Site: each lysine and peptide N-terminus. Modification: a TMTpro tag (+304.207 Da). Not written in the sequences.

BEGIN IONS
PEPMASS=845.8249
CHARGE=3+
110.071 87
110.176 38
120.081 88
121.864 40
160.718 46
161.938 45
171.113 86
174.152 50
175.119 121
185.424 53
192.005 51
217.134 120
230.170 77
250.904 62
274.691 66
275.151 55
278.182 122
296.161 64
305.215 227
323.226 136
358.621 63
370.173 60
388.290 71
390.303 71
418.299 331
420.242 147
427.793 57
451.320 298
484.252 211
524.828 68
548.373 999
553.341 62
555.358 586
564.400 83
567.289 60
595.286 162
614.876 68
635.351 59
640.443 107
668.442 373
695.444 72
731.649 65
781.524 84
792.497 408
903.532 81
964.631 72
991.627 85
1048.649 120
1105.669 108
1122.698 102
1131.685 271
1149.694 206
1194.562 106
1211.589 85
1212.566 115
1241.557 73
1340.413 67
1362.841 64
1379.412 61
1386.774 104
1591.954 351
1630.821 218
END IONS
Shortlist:
  LHIIE(-h2o)VGTPPTGNQPFPK [85%]
  anything else [15%]
Molecular formula: C106[13C]14H189N25[15N]4O30
Backbone bonds with an ion: 11 of 17
Neutral mass: 2534.453 Da
Identified fragments:
y(1): 451.320
y(2): 548.373
y(2)^2+: 274.691
y(3): 695.444
y(4): 792.497
y(10): 1386.774
b(1): 418.299
b(2): 555.358
b(2)^2+: 278.182
b(3): 668.442
b(4): 781.524
b(6): 991.627
b(7): 1048.649
b(7)^2+: 524.828
b(8): 1149.694
y(5)-NH3: 903.532
b(8)-H2O: 1131.685
b(9)-H2O^2+: 614.876
a(1): 390.303
a(3): 640.443
int. TPP: 296.161
int. PTGN: 370.173
int. PPTGNQ: 595.286
imm(H): 110.071
imm(F): 120.081
whole tag: 305.215

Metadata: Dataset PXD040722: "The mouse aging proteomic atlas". Derived from Mus musculus. The sample: strain: C57BL/6J; genotype: wild type; mixed in run: ages 6, 15, 24 and 30 months. Digestion enzyme: trypsin. Instrument of acquisition: Orbitrap Fusion Lumos.